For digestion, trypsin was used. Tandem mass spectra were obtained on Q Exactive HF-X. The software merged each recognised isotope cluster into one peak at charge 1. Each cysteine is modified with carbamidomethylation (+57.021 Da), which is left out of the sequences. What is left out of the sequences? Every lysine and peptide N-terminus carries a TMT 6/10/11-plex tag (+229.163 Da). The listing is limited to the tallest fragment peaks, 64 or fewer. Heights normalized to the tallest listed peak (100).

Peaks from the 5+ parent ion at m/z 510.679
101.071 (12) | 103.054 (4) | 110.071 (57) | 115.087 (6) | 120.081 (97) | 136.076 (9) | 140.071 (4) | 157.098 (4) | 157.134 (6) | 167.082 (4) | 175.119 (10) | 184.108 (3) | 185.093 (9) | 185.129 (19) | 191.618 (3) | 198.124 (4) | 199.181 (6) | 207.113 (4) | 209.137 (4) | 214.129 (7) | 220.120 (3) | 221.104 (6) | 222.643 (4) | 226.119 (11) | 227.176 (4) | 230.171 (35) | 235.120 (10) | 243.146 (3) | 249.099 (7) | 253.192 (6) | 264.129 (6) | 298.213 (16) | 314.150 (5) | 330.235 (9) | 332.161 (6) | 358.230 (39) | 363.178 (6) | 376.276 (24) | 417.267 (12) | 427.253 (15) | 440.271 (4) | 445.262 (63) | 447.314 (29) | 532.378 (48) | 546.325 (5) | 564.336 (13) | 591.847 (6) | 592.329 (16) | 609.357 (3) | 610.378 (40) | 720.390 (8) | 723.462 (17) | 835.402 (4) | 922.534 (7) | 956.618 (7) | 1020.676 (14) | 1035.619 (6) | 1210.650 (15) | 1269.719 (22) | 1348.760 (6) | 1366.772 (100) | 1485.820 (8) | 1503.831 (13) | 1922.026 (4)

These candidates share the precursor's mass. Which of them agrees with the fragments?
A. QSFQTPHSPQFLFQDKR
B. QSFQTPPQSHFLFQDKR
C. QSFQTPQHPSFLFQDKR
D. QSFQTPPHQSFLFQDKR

Best fit: C
Match counts for b and y ions: 9 for A, 9 for B, 12 for C and 10 for D.

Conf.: confident
Assigned peaks: 175.119 (y1), 532.378 (y2), 922.534 (y5), 1035.619 (y6), 591.847 (y7++), 1269.719 (y8), 1366.772 (y9), 1503.831 (y10), 358.230 (b1), 445.262 (b2), 592.329 (b3), 720.390 (b4), 1348.760 (y9-H2O), 1485.820 (y10-H2O), 427.253 (b2-H2O), 330.235 (a1), 417.267 (a2), 564.336 (a3), 157.098 (internal-PS-CO), 167.082 (internal-PS-H2O), 185.093 (internal-PS), 198.124 (internal-PQ-CO), 226.119 (internal-PQ), 235.120 (internal-HP), 314.150 (internal-PSF-H2O), 332.161 (internal-PSF), 363.178 (internal-PQH), 101.071 (imm Q), 110.071 (imm H), 120.081 (imm F), 230.171 (cleaved tag)